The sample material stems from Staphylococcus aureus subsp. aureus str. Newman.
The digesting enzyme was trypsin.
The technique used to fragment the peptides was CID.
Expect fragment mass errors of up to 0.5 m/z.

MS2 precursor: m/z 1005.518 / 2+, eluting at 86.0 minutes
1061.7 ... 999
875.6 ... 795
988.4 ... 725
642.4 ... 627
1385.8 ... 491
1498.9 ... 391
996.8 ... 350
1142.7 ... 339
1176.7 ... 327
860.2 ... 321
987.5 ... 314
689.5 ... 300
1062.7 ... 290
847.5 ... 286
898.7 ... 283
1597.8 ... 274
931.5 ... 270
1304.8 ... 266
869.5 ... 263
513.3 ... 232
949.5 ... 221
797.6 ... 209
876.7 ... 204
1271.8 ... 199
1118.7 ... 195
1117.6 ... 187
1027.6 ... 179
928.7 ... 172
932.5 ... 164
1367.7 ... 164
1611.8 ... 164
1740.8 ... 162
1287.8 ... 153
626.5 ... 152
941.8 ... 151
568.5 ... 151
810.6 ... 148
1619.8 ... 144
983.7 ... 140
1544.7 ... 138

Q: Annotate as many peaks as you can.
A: y6 642.4, y8 +PK[+8.0142] 875.6, y9 +W 1061.7, y10 +D 1176.7, y11 +Q 1304.8, y14 +SEV 1619.8, y14++ 810.6, y15++ +V 860.2, y16++ +Y 941.8, b8 949.5, b16++ 928.7, y11-NH3 1287.8, b8-H2O 931.5, b9-H2O 1117.6, precursor-H2O++ 996.8, y8 iso1 876.7, b8-H2O iso1 932.5, y9 iso1 1062.7

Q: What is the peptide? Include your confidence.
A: QYVSEVQDWPK[+8.0142]PGVSFK[+8.0142] [0.99]

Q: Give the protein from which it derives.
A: Adenine phosphoribosyltransferase (apt, A6QHH7), residues 5 to 21.

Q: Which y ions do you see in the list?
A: y6, y8, y9, y10, y11, y14, y15 and y16.